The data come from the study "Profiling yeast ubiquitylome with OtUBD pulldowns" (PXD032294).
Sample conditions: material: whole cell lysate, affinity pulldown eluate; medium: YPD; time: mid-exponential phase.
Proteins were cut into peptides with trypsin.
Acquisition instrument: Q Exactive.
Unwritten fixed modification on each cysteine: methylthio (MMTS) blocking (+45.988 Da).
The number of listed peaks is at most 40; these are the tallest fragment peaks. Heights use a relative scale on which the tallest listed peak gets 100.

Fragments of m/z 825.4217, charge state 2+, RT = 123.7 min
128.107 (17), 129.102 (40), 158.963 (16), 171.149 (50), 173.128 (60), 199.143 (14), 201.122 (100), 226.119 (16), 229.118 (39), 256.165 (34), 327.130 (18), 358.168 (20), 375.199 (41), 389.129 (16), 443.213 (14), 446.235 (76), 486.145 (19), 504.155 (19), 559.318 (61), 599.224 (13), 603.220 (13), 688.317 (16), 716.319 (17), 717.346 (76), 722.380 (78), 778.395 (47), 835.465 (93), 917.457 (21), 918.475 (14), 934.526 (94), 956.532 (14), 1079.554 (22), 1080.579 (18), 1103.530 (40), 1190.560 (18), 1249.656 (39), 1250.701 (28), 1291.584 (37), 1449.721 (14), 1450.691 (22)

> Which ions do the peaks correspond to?
* 129.102 = y1-H2O
* 173.128 = a2
* 201.122 = b2
* 229.118 = int. DI
* 358.168 = y3-NH3
* 375.199 = y3
* 389.129 = int. TGDD
* 443.213 = int. DDIV
* 446.235 = y4
* 559.318 = y5
* 603.220 = b6
* 688.317 = a7
* 716.319 = b7
* 722.380 = y6
* 835.465 = y7
* 934.526 = y8
* 1449.721 = y13

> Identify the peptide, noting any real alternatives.
VTGDDDIVLYIANNK [99%]

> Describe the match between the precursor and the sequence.
The error is -1.2 ppm relative to the theoretical m/z of 825.4227.

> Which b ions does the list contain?
b2, b6 and b7.

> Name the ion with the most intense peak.
What appears at m/z 201.122 is b2, namely the first 2 residues (VT), charge 1+.